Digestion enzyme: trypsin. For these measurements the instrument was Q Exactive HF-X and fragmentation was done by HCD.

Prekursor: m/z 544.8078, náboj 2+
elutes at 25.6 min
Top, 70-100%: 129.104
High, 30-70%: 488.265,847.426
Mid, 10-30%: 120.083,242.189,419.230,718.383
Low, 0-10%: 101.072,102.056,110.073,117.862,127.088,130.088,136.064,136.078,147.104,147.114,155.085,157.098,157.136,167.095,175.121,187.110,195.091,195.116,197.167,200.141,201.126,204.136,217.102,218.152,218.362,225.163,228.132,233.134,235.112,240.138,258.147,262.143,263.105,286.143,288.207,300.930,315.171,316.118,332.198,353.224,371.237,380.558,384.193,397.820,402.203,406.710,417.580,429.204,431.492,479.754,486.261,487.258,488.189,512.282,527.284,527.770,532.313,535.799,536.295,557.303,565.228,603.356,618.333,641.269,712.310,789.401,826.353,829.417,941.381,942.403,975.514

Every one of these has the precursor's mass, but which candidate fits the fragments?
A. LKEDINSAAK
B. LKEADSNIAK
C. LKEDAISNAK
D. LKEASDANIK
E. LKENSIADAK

C fits best.

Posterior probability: 0.99
Peak annotations:
102.056 imm E
129.104 y1-H2O
130.088 y1-NH3
147.114 y1
200.141 y2-H2O
201.126 y2-NH3
218.152 y2
225.163 b2-NH3
242.189 b2
258.147 y5-NH3++
315.171 y3-NH3
316.118 internal-EDA
332.198 y3
353.224 b3-H2O
371.237 b3
402.203 y4-NH3
419.230 y4
429.204 internal-EDAI
479.754 y9-NH3++
486.261 b4
488.265 y9++
532.313 y5
535.799 precursor-H2O++
536.295 precursor-NH3++
557.303 b5
603.356 y6
718.383 y7
829.417 y8-H2O
847.426 y8
975.514 y9